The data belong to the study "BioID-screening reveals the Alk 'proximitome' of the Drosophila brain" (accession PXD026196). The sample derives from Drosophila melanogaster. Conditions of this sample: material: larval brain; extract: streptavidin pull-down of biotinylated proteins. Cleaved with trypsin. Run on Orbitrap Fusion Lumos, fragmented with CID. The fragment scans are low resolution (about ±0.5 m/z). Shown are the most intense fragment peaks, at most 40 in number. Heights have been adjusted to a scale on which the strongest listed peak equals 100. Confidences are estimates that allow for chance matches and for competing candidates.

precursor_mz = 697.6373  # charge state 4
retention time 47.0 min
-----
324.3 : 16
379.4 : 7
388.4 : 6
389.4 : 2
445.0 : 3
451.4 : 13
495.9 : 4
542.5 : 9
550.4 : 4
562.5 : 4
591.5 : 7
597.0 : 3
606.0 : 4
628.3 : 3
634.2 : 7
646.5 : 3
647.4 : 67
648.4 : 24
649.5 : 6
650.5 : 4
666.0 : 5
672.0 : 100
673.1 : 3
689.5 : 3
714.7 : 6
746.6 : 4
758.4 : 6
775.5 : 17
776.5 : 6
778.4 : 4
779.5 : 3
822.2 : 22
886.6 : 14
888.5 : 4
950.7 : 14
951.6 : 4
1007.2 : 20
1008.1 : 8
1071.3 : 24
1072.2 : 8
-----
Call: [+304.2071]-SEQETEDSK[+304.2071]EQIQPVK[+304.2071] - 0.99
Mods: a TMTpro tag on the N-terminus, a TMTpro tag on K9 and a TMTpro tag on K16
Elemental formula: C101[13C]21H202N24[15N]6O42
Monoisotopic mass: 2786.5120 Da
Precursor error: +2.9 ppm
Bonds covered: 9 of 15
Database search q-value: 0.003
Protein match: Surfeit locus protein 6 homolog (Surf6, Q9VDS6)
Protein positions: 157-172
Neutral mass: 2786.520 Da
Fragment matches:
-----
324.3 : 16 [y3++]
379.4 : 7 [unknown]
388.4 : 6 [y4++]
389.4 : 2 [unknown]
445.0 : 3 [y5++]
451.4 : 13 [y1+]
495.9 : 4 [unknown]
542.5 : 9 [unknown]
550.4 : 4 [y2+]
562.5 : 4 [unknown]
591.5 : 7 [unknown]
597.0 : 3 [unknown]
606.0 : 4 [b8++]
628.3 : 3 [unknown]
634.2 : 7 [unknown]
646.5 : 3 [unknown]
647.4 : 67 [y3+]
648.4 : 24 [y3+ 13C]
649.5 : 6 [unknown]
650.5 : 4 [unknown]
666.0 : 5 [unknown]
672.0 : 100 [unknown]
673.1 : 3 [unknown]
689.5 : 3 [unknown]
714.7 : 6 [unknown]
746.6 : 4 [unknown]
758.4 : 6 [unknown]
775.5 : 17 [y4+]
776.5 : 6 [y4+ 13C]
778.4 : 4 [b4+]
779.5 : 3 [unknown]
822.2 : 22 [b9++]
886.6 : 14 [b10++]
888.5 : 4 [y5+]
950.7 : 14 [b11++]
951.6 : 4 [unknown]
1007.2 : 20 [b12++]
1008.1 : 8 [unknown]
1071.3 : 24 [b13++]
1072.2 : 8 [unknown]
-----